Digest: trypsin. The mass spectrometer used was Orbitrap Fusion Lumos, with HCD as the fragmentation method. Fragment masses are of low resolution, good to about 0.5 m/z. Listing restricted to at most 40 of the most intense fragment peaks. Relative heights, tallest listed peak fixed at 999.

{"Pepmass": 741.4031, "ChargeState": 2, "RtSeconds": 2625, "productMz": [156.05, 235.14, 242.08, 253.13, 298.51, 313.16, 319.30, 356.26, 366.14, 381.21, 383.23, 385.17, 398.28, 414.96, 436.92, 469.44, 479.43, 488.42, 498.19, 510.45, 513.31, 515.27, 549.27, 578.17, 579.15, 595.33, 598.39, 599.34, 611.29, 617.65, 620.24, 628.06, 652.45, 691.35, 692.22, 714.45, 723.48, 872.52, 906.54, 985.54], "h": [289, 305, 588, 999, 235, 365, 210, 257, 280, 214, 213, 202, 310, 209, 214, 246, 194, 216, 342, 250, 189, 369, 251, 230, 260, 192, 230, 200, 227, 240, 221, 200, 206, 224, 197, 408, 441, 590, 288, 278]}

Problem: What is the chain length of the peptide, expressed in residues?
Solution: A total of 14 residues.

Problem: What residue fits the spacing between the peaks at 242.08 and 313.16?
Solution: The interval measures 71.08 and matches alanine (A), residue mass 71.04.

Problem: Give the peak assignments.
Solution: 156.05: y1, 253.13: y2, 366.14: y3, 985.54: y8, 242.08: b3, 313.16: b4, 235.14: y2-H2O, 398.28: a5

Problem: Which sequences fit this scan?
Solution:
#1 AGIALADLDYIIPH | very strong, 99%

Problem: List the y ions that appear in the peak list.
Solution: y1, y2, y3 and y8.

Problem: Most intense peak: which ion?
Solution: The annotation at m/z 253.13 is y2, which stands for the last 2 residues (PH), charge 1+.

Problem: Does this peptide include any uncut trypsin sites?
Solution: No, none.

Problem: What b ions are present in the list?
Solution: b3 and b4.